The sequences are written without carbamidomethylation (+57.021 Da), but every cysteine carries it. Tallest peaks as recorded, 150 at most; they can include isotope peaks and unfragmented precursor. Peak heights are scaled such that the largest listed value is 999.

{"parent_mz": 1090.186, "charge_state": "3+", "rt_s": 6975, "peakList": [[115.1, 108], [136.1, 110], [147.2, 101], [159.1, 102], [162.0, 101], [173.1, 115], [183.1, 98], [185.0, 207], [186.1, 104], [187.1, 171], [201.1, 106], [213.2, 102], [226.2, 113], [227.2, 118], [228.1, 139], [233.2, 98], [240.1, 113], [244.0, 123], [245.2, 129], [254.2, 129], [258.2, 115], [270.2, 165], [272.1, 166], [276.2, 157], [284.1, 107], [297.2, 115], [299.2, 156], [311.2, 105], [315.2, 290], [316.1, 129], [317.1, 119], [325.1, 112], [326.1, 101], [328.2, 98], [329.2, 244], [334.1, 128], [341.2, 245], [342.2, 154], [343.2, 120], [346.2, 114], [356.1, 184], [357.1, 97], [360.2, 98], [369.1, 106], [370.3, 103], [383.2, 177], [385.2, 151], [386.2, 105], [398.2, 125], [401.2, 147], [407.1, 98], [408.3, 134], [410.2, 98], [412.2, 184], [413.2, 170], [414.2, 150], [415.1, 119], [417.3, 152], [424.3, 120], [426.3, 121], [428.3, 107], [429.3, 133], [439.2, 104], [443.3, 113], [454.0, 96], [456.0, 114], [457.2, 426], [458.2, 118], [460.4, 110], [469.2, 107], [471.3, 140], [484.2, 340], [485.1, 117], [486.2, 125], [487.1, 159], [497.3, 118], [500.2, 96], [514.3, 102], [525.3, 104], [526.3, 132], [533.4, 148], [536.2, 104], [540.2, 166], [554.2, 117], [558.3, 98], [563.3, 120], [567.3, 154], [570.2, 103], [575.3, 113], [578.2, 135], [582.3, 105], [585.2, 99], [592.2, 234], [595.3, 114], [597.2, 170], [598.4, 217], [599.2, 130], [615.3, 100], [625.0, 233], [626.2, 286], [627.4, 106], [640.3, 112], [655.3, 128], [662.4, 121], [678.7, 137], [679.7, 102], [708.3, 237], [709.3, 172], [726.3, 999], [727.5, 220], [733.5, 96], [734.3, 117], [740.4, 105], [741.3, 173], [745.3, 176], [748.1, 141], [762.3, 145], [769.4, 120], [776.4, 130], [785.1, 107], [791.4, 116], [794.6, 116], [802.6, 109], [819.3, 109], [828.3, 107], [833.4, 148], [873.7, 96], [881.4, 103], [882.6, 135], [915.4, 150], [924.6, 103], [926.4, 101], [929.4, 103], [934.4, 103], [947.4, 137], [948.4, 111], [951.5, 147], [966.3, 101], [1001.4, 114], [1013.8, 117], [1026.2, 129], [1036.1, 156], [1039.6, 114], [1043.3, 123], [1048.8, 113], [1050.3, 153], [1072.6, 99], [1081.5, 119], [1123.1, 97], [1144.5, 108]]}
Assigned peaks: y1 at 162.0, y2 at 276.2, y6 at 592.2, y8 at 762.3, y9 at 833.4, y10 at 947.4, b4 at 329.2, b5 at 457.2, b6 at 554.2, b8 at 726.3, b10 at 951.5, b4-H2O at 311.2, b5-H2O at 439.2, b8-H2O at 708.3, b10-NH3 at 934.4, b5 M+1 at 458.2, b8 M+1 at 727.5
Possible identities:
1. AAGEQPATPQVTAEDASASLAELLNAGLGGSDNE[Methyl] (prob. 35%)
Measured neutral mass: 3267.536 Da

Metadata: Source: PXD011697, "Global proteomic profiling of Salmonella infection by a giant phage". The sample analysed here came from Salmonella phage SPN3US. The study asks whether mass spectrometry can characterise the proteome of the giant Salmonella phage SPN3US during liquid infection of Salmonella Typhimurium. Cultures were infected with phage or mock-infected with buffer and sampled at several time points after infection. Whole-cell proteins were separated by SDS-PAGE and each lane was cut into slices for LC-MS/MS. Experimental condition: material: cells; medium: M9CA medium with glucose. Peptides were generated by digestion with trypsin. Instrument | Orbitrap Fusion Lumos. Expect fragment mass errors of up to 0.5 m/z.